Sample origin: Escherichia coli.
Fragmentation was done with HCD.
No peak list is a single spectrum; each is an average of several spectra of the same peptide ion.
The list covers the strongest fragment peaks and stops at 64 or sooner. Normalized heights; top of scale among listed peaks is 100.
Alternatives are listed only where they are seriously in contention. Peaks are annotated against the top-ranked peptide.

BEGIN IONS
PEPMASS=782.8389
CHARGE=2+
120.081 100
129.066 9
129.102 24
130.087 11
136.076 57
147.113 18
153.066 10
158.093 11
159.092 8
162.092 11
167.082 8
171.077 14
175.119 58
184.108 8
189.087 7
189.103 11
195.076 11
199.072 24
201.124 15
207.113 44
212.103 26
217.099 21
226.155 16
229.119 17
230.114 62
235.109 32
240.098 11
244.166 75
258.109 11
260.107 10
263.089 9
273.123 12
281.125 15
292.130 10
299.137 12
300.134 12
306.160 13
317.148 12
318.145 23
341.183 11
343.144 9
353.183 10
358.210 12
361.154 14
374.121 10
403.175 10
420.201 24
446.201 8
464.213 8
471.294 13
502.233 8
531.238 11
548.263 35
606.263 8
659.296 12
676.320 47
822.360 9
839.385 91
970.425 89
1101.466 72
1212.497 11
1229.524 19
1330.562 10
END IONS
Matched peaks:
y(1): 175.119
y(2): 306.160
y(3): 420.201
y(4): 548.263
y(5): 676.320
y(6): 839.385
y(7): 970.425
y(8): 1101.466
y(9): 1229.524
y(10): 1330.562
b(2): 235.109
b(4): 464.213
y(1)-NH3: 158.093
y(3)-NH3: 403.175
y(4)-NH3: 531.238
y(5)-NH3: 659.296
y(6)-NH3: 822.360
y(9)-NH3: 1212.497
b(2)-H2O: 217.099
b(3)-H2O: 318.145
b(4)-H2O: 446.201
a(2): 207.113
ST-H2O internal: 171.077
ST internal: 189.087
TQ-H2O internal: 212.103
TQ internal: 230.114
QM internal: 260.107
MM internal: 263.089
YQ internal: 292.130
STQ-H2O internal: 299.137
STQ internal: 317.148
TQM-H2O internal: 343.144
TQM internal: 361.154
Imm-F: 120.081
Imm-Y: 136.076
Peptide: FSTQMMYQQNMR
Probability correct: 99%
Elemental formula: C65H101N19O20S3
Calculated monoisotopic mass: 1563.6632 Da
Intensity explained: 71%
Cleavages seen: 10 of 11
Taxon: Escherichia coli